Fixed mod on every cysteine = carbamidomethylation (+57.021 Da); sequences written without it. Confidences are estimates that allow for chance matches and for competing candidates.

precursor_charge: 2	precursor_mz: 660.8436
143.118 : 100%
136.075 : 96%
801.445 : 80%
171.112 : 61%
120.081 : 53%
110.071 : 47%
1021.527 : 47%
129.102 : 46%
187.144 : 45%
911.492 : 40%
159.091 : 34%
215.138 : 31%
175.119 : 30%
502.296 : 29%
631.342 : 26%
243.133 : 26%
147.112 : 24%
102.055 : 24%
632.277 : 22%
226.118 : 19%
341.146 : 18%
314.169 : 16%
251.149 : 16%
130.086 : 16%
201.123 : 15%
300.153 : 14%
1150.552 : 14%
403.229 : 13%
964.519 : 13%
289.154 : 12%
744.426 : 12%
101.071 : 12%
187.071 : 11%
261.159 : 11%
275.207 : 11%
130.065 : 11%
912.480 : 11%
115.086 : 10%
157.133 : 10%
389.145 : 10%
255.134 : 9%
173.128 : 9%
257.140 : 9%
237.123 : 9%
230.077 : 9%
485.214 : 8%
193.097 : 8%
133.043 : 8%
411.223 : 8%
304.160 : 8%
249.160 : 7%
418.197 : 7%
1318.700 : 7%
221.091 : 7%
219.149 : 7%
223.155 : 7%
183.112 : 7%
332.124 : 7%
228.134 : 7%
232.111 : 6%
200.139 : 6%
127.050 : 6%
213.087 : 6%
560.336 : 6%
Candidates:
1. GLEGYGLEVVER (prob. 99%)
PTMs: none | Explained intensity: 48% | Bonds covered: 10 of 11 | Order not fixed by the main ion series: G1-L2
Peak annotations:
143.118 : 100% a2
136.075 : 96% imm. Y
801.445 : 80% y7
171.112 : 61% b2
120.081 : 53% none
110.071 : 47% none
1021.527 : 47% y9
129.102 : 46% none
187.144 : 45% none
911.492 : 40% none
159.091 : 34% none
215.138 : 31% internal LE-CO
175.119 : 30% y1
502.296 : 29% y4
631.342 : 26% y5
243.133 : 26% internal LE
147.112 : 24% none
102.055 : 24% imm. E
632.277 : 22% none
226.118 : 19% none
341.146 : 18% none
314.169 : 16% none
251.149 : 16% none
130.086 : 16% none
201.123 : 15% none
300.153 : 14% b3
1150.552 : 14% none
403.229 : 13% y3
964.519 : 13% y8
289.154 : 12% none
744.426 : 12% y6
101.071 : 12% none
187.071 : 11% internal EG
261.159 : 11% none
275.207 : 11% none
130.065 : 11% none
912.480 : 11% none
115.086 : 10% none
157.133 : 10% none
389.145 : 10% none
255.134 : 9% none
173.128 : 9% none
257.140 : 9% none
237.123 : 9% none
230.077 : 9% none
485.214 : 8% none
193.097 : 8% internal GY-CO
133.043 : 8% none
411.223 : 8% none
304.160 : 8% y2
249.160 : 7% none
418.197 : 7% none
1318.700 : 7% none
221.091 : 7% internal GY
219.149 : 7% none
223.155 : 7% none
183.112 : 7% none
332.124 : 7% none
228.134 : 7% none
232.111 : 6% none
200.139 : 6% none
127.050 : 6% none
213.087 : 6% none
560.336 : 6% none

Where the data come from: Digestion of the proteins employed trypsin. Data acquired on Q Exactive. Charge deconvolution was applied to those fragments whose charge was readable.